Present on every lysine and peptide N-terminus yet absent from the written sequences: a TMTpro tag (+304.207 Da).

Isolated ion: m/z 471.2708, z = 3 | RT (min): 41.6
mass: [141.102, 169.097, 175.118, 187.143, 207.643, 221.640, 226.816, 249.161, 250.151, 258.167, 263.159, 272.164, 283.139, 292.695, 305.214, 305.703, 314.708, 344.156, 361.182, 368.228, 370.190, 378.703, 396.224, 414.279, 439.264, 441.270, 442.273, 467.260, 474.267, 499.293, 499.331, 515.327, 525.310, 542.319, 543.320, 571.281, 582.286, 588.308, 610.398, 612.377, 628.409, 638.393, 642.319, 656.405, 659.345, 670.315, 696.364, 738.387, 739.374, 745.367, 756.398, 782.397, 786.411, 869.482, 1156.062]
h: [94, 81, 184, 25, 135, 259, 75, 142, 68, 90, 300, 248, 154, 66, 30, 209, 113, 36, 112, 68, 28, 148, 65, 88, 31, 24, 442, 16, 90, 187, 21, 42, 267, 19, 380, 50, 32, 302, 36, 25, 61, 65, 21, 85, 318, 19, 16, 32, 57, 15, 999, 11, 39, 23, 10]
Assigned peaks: 175.118: y1 +R; 361.182: y3 +AD; 474.267: y4 +I; 588.308: y5 +N; 659.345: y6 +A; 756.398: y7 +P; 378.703: y7++; 869.482: y8 +I; 442.273: b1 +H; 221.640: b1++; 543.320: b2 +T; 272.164: b2++; 656.405: b3 +I; 344.156: y3-NH3; 571.281: y5-NH3; 642.319: y6-NH3; 738.387: y7-H2O; 739.374: y7-NH3; 370.190: y7-NH3++; 525.310: b2-H2O; 263.159: b2-H2O++; 638.393: b3-H2O; 368.228: b4-H2O++; 414.279: a1; 515.327: a2; 628.409: a3; 141.102: PA-CO internal; 169.097: PA internal; 283.139: PAN internal; 396.224: IPAN internal; 467.260: PANIA internal; 582.286: PANIAD internal; 305.214: whole tag
Ranking:
* HTIPANIADR (prob. 99%)
Molecular formula: C55[13C]7H103N17[15N]2O18 | Calculated monoisotopic mass: 1410.7904 Da | Mass error: +0.1 ppm | Explained intensity: 79% | Order taken from the database: A8-D9

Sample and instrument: Protease used: trypsin. MS/MS acquired on Orbitrap Fusion Lumos.